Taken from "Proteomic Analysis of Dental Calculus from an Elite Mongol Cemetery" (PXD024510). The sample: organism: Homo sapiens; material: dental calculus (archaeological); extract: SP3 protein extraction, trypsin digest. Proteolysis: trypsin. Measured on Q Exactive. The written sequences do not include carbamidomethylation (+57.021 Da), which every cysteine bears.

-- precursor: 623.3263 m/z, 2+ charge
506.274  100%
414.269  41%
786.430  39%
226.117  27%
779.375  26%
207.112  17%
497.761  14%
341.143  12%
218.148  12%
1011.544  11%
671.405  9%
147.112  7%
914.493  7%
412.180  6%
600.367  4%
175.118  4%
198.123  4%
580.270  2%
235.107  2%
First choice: YAPQDASVPVAK (firm)
Modified residues: none
Formula: C56H88N14O18
Share of listed intensity explained: 91%
Neutral mass: 1244.638 Da
Stretches of unproven order: Y1-A2, S7-V8, P9-V10
Marked peaks:
| m/z | ion |
|---|---|
| 147.11 | y1 |
| 198.12 | internal PQ-CO |
| 207.11 | a2 |
| 218.15 | y2 |
| 226.12 | internal PQ |
| 235.11 | b2 |
| 341.14 | internal PQD |
| 412.18 | internal APQD |
| 414.27 | y4 |
| 497.76 | y10-NH3++ |
| 506.27 | y10++ |
| 600.37 | y6 |
| 671.41 | y7 |
| 786.43 | y8 |
| 914.49 | y9 |
| 1011.54 | y10 |